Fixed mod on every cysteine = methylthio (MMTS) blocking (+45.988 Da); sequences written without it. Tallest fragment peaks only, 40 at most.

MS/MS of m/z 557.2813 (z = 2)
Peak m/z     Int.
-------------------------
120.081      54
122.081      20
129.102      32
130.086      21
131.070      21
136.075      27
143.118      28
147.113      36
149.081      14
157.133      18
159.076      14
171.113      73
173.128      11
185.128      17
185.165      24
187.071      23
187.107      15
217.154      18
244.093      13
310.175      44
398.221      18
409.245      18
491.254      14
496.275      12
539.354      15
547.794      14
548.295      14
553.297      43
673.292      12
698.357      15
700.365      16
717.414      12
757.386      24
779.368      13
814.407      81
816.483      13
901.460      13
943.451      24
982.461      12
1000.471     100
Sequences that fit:
1. LGEGGFGSVYK (65%)
2. IGEGGFGSVYK (35%)
I/L variants: identical fragment masses.
Neutral mass: 1112.548 Da
Matched peaks, taking the likeliest candidate:
120.081	imm F
129.102	y1-H2O
130.086	y1-NH3
136.075	imm Y
143.118	a2
147.113	y1
159.076	int(GE-CO)
171.113	b2
187.071	int(GE)
187.107	int(SV)
244.093	int(GEG)
310.175	y2
409.245	y3
496.275	y4
553.297	y5
700.365	y6
757.386	y7
814.407	y8
943.451	y9
982.461	y10-H2O
1000.471	y10

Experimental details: The sample under study is from Marchantia polymorpha. Enzyme used for proteolysis: trypsin. Spectra were recorded on Orbitrap Exploris 480 using HCD fragmentation.